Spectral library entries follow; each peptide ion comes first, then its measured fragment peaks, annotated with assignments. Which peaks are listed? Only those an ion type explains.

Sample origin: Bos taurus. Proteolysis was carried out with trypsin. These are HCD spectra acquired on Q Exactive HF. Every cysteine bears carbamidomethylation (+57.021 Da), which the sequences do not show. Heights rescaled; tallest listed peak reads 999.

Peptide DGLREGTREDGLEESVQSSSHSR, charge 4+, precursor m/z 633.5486
(175.119,596) <y1>
(262.152,126) <y2>
(399.204,103) <y3>
(486.238,146) <y4>
(565.255,116) <b10 2+>
(573.270,362) <y5>
(650.312,95) <b12 2+>
(660.304,999) <y6>
(771.332,240) <y7-NH3>
(779.355,152) <b14 2+>
(788.361,594) <y7>
(813.862,287) <b15-H2O 2+>
(822.872,263) <b15 2+>
(872.409,156) <b16 2+>
Assignment confidence: 0.99